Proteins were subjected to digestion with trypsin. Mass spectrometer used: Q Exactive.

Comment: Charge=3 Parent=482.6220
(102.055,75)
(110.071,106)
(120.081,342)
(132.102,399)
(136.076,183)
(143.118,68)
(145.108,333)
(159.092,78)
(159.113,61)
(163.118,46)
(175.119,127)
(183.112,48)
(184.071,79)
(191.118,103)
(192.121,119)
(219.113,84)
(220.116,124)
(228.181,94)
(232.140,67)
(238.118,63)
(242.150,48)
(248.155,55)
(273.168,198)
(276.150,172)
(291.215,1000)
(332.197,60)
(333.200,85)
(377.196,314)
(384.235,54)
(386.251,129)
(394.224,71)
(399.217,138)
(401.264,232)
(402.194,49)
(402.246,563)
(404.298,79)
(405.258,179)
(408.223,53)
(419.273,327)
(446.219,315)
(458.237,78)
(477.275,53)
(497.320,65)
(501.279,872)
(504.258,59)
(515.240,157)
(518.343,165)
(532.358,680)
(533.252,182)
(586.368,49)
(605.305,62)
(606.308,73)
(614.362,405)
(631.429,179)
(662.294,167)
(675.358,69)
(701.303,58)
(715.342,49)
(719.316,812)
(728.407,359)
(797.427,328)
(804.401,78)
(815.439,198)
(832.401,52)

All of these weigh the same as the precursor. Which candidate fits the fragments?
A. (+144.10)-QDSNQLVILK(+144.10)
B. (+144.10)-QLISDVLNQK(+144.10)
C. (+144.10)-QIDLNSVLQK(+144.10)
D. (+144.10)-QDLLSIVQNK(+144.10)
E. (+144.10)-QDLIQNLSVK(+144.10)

C, (+144.10)-QIDLNSVLQK(+144.10). b and y ions matched to peaks: 3 for A, 5 for B, 10 for C, 5 for D and 4 for E.

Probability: 99%
Ions assigned:
- tag ion, 145.108
- int(LQ), 242.150
- b1, 273.168
- y1, 291.215
- b2, 386.251
- y2-H2O, 401.264
- y2-NH3, 402.246
- y2, 419.273
- b3, 501.279
- y3, 532.358
- a4, 586.368
- b4, 614.362
- y4, 631.429
- b5, 728.407
- b6-H2O, 797.427
- b6, 815.439